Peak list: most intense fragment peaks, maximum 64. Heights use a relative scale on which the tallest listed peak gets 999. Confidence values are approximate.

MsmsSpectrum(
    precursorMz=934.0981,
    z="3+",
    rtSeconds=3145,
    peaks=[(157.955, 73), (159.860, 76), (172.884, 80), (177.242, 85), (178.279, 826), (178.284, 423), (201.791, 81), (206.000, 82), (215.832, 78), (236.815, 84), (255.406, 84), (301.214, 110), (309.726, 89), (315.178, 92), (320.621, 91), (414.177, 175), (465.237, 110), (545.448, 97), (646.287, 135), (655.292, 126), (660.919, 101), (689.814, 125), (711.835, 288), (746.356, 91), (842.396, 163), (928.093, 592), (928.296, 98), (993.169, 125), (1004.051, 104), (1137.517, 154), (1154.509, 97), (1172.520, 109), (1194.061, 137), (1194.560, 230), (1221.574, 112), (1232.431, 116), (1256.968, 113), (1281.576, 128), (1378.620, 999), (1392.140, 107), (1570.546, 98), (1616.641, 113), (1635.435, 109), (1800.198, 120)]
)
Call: EFHLNSEDISHLPTNDQNEYIER
Estimated confidence: 90%
Mods: none | Chemical formula: C120H178N34O44 | Precursor error: -0.4 ppm | Intensity explained: 46% | Protein: Plipastatin synthase subunit E (ppsE, O31827) | Species: Bacillus subtilis | Measured neutral mass: 2799.272 Da
Peak labels:
| m/z | ion |
|---|---|
| 1378.620 | y11 |
| 928.093 | precursor-H2O+++ |
| 711.835 | b12++ |
| 1194.560 | y20++ isotope |
| 414.177 | b3 |
| 1137.517 | y19++ |
| 1194.061 | y20++ |
| 646.287 | b11-H2O++ |
| 1281.576 | y10 |
| 655.292 | b11++ |
| 689.814 | y11++ |
| 1172.520 | b10 |
| 1154.509 | b10-H2O |
| 746.356 | y12++ |

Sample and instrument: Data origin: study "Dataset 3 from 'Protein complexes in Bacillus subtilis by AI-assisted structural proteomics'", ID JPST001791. Sample source (organism): Bacillus subtilis subsp. subtilis str. 168. Cells crosslinked in suspension with DSSO, lysed; soluble proteome fractionated by protein SEC into pools; tryptic digestion; crosslinked peptides enriched by SCX and separated by peptide SEC; Orbitrap Fusion Lumos or Q Exactive HF LC-MS/MS. Experimental condition: strain: 168; material: cells, soluble proteome; treatment: in-cell crosslinking with DSSO; extract: crosslinked peptides enriched by cation exchange and size exclusion chromatography. Cleavage enzyme: trypsin. What were the spectra measured on? Orbitrap Fusion Lumos.